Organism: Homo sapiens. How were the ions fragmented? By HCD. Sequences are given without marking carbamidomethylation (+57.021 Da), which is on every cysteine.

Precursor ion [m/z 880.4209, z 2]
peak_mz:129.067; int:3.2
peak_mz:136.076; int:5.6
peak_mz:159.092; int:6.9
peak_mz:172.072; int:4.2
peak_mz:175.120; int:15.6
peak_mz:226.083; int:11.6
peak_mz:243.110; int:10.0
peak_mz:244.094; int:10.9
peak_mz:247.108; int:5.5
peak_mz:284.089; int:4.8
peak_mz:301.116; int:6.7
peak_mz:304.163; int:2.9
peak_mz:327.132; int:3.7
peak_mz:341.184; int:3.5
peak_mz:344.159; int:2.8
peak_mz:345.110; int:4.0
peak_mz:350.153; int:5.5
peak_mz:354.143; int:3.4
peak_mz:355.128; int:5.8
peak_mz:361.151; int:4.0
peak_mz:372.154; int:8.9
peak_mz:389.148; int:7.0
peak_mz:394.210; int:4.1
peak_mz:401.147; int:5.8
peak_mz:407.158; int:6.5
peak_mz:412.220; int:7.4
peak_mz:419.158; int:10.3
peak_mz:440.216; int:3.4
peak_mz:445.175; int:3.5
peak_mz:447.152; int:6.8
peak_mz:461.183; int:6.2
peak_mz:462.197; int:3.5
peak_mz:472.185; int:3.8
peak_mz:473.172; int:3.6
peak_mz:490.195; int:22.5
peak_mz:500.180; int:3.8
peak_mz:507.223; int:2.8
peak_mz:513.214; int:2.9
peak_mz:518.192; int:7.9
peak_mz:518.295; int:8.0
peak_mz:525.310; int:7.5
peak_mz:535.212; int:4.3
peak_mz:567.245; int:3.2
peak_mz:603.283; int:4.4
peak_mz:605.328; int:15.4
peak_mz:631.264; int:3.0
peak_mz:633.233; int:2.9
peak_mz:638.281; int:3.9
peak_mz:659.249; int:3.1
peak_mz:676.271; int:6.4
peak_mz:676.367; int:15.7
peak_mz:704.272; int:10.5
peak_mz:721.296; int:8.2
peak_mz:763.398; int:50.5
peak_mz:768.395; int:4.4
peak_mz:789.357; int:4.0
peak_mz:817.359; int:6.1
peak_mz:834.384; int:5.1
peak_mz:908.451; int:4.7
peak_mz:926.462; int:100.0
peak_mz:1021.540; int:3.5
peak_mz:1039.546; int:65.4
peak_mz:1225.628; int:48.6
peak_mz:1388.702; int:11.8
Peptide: AGNEYWIYSASTLER
Confidence in the match: high
Error: +3.4 ppm
Matched intensity: 76%
Backbone bonds with an ion: 12 of 14
What each peak is: b2 at 129.067; immonium Y at 136.076; immonium W at 159.092; int(GN) at 172.072; y1 at 175.120; b3-NH3 at 226.083; b3 at 243.110; int(NE) at 244.094; int(GNE) at 301.116; y2 at 304.163; a4 at 344.159; int(YW) at 350.153; b4-H2O at 354.143; b4-NH3 at 355.128; b4 at 372.154; int(NEY-H2O) at 389.148; int(NEY) at 407.158; a5 at 507.223; b5-NH3 at 518.192; y4 at 518.295; b5 at 535.212; y5 at 605.328; y6 at 676.367; b6-NH3 at 704.272; b6 at 721.296; y7 at 763.398; b7-NH3 at 817.359; b7 at 834.384; y8-H2O at 908.451; y8 at 926.462; y9-H2O at 1021.540; y9 at 1039.546; y10 at 1225.628; y11 at 1388.702